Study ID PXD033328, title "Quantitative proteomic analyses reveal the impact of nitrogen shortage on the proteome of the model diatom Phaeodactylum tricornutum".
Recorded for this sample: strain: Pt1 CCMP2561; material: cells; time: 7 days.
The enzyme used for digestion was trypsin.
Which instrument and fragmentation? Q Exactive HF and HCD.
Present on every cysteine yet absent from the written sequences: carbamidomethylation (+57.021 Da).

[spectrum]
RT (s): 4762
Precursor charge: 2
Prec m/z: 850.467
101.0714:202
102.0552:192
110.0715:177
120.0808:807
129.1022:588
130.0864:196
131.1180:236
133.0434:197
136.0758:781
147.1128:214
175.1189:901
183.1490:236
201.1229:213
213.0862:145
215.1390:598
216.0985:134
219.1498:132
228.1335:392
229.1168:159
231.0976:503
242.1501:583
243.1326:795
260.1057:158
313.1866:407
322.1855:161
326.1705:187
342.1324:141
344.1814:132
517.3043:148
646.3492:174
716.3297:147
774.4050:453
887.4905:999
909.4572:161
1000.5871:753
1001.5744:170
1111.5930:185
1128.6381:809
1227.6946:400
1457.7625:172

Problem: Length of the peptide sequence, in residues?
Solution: A total of 14 residues.

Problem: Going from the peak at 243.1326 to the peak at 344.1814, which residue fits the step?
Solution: Spacing 101.0488 -> threonine (T), residue mass 101.0477.

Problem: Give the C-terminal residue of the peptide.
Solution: Arginine, symbol R.

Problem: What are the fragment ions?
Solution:
175.1189,y1
517.3043,y4
646.3492,y5
774.4050,y6
887.4905,y7
1000.5871,y8
1128.6381,y9
1227.6946,y10
243.1326,b2
344.1814,b3
1111.5930,y9-NH3
326.1705,b3-H2O
215.1390,a2
201.1229,internal EV-CO
213.0862,internal ET-H2O
228.1335,internal VQ
229.1168,internal EV
231.0976,internal ET
242.1501,internal QL
101.0714,imm. Q
102.0552,imm. E

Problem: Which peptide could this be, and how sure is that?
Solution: LETEVQLLQEQITR
Confidence: 99%
Next best: nothing close